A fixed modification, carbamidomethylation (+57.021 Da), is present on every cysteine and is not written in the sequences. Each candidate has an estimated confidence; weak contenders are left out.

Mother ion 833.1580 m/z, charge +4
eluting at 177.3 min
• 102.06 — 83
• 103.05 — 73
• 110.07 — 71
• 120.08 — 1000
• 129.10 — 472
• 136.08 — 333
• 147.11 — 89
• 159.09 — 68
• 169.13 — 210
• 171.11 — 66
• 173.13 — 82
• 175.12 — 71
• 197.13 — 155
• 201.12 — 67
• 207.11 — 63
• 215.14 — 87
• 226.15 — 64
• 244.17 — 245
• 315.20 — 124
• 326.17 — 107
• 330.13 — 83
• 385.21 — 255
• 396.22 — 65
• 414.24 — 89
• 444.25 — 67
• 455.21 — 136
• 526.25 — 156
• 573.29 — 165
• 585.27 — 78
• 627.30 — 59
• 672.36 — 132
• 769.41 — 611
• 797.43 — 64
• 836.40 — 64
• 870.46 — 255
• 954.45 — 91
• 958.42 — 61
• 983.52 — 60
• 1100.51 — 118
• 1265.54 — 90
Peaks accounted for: 147.11 y1, 244.17 y2, 315.20 y3, 444.25 y4, 573.29 y5, 672.36 y6, 769.41 y7, 385.21 y7^2, 870.46 y8, 836.40 b7, 954.45 b17^2, 1100.51 b19^2, 129.10 y1-H2O, 226.15 y2-H2O, 169.13 PV-CO internal, 197.13 PV internal, 215.14 LT internal, 326.17 PVE internal, 330.13 EEA internal, 455.21 PVEE internal, 526.25 PVEEA internal, 102.06 imm. E, 120.08 imm. F, 136.08 imm. Y
ID: (carb)-VDKATFMVGSYGPRPEEYEFLTPVEEAPK 90%
Formula: C151H225N35O48S
Calculated monoisotopic mass: 3328.5962 Da
Bond coverage: 11 of 28
Protein match: Rho GDP-dissociation inhibitor 2 (ARHGDIB, P52566)
Location: 136-164
Measured neutral mass: 3328.603 Da
Order not fixed by the main ion series: V1-M7, V8-E17, Y18-E19, F20-L21

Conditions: The sample is from Homo sapiens. Conditions of this sample: material: peripheral blood mononuclear cells; treatment: inflammatory stimulation; extract: cytoplasmic protein fraction; method: Q Exactive, shotgun LC-MS/MS. Digestion was done with trypsin. Fragmentation | HCD.